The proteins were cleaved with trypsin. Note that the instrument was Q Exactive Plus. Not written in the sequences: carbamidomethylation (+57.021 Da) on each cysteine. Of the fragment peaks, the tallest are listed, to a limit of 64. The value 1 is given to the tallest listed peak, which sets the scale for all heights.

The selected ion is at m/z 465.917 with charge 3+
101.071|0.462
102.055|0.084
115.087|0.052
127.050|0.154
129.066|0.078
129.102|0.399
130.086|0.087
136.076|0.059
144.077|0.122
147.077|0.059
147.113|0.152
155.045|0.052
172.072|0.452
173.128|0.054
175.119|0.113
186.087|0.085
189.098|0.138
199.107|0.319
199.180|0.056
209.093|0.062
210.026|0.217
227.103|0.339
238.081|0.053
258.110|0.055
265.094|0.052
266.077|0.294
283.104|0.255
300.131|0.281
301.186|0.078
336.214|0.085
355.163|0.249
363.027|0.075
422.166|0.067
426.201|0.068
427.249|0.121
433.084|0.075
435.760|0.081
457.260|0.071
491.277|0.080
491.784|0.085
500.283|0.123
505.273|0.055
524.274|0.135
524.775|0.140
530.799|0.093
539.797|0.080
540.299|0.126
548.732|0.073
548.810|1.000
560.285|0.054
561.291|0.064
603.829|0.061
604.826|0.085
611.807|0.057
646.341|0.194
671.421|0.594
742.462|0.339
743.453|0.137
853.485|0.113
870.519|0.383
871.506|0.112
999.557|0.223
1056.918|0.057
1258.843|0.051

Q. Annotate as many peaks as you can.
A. y1 +K (147.113); y6 (671.421); y6++ (336.214); y7 +A (742.462); y8 +Q (870.519); y8++ (435.760); y9 +E (999.557); y9++ (500.283); y10++ +P (548.810); b2 +NG (172.072); b3 +Q (300.131); y1-H2O (129.102); y1-NH3 (130.086); y8-NH3 (853.485); y8-NH3++ (427.249); y9-H2O++ (491.277); y10-NH3++ (540.299); y11-H2O++ (603.829); b2-NH3 (155.045); b3-NH3 (283.104); a2 (144.077); GQ internal (186.087); PE-CO internal (199.107); PE-H2O internal (209.093); PE internal (227.103); EQ internal (258.110); QPE internal (355.163); PEQA internal (426.201); Imm-Q (101.071); Imm-E (102.055)

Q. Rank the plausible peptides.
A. NGQPEQAPLRGTK [very strong]